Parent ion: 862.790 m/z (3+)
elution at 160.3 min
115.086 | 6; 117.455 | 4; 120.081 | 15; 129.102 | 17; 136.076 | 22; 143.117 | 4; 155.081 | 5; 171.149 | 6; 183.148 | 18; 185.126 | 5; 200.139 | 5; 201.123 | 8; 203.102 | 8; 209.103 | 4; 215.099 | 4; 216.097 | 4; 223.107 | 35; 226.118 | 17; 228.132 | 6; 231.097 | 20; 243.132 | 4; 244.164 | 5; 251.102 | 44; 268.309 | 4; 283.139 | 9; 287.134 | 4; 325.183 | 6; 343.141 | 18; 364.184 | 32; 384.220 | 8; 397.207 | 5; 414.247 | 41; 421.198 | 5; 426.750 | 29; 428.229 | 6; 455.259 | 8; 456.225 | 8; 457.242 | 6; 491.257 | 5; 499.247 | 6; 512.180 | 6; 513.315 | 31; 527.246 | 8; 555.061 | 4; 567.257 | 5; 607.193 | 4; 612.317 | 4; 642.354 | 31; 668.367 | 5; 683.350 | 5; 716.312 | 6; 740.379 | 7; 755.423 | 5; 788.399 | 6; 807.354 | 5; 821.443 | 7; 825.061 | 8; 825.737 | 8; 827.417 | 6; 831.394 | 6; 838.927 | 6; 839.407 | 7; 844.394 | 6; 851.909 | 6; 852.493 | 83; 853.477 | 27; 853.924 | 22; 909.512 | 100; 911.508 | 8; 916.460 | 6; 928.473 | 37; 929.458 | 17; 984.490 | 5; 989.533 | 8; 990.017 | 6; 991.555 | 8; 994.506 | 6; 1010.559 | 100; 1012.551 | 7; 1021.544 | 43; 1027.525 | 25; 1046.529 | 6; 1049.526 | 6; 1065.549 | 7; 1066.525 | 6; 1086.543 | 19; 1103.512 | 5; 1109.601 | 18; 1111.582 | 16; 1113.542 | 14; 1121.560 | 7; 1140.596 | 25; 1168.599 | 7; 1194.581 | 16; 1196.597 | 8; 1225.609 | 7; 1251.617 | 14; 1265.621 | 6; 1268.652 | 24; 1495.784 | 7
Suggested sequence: SYIYEKPLAEGPQVTGPIEVPAAR selected as M+1
Match confidence: 90%
Close rivals: none close
PTMs: none | Calculated monoisotopic mass: 2584.3537 Da | Matched intensity: 56% | Cleavages seen: 14 of 23 | From protein: Cysteine-rich protein 2 (CRIP2, P52943) | Protein positions: 74-97 | Taxon: Homo sapiens | Observed mass: 2585.348 Da (M+1 peak)
Identified fragments:
- 136.076: imm Y
- 155.081: int GP
- 185.126: int LA
- 200.139: int QV-CO
- 201.123: int VT
- 223.107: a2
- 226.118: int PQ
- 228.132: int QV
- 243.132: int IE
- 251.102: b2
- 283.139: int GPQ
- 325.183: int PQV
- 364.184: b3
- 397.207: int GPIE
- 414.247: y4
- 426.750: y8²⁺
- 455.259: y9²⁺
- 513.315: y5
- 527.246: b4
- 642.354: y6
- 755.423: y7
- 788.399: b14²⁺
- 838.927: b15²⁺
- 852.493: y8
- 909.512: y9
- 994.506: b8
- 1010.559: y10
- 1021.544: y20-NH3²⁺
- 1065.549: b9
- 1086.543: b20²⁺
- 1111.582: y21²⁺
- 1194.581: b10
- 1251.617: b11

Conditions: Organism: Homo sapiens. Spectra were acquired by HCD fragmentation.